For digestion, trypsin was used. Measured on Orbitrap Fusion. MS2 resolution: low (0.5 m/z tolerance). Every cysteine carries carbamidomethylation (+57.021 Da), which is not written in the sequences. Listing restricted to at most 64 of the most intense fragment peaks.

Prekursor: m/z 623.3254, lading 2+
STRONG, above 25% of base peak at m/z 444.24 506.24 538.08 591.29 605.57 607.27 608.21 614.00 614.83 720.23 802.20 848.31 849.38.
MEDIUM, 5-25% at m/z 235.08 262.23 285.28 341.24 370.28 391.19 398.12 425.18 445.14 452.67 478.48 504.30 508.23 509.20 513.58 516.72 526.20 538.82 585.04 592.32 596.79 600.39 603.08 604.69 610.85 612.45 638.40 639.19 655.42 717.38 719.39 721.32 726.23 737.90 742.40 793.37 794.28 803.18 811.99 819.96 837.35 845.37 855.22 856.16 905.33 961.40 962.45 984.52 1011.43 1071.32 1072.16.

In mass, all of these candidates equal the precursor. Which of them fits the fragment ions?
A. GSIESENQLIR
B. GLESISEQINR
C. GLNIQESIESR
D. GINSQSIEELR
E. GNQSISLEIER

C, GLNIQESIESR.

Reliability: 0.99
Matched peaks: 262.23 = y2; 391.19 = y3; 504.30 = y4; 591.29 = y5; 720.23 = y6; 848.31 = y7; 961.40 = y8; 398.12 = b4; 526.20 = b5; 655.42 = b6; 742.40 = b7; 855.22 = b8; 984.52 = b9; 1071.32 = b10; 508.23 = b5-H2O; 509.20 = b5-NH3; 837.35 = b8-H2O; 614.00 = parent-H2O²⁺; 721.32 = y6 13C; 849.38 = y7 13C; 856.16 = b8 13C; 962.45 = y8 13C; 1072.16 = b10 13C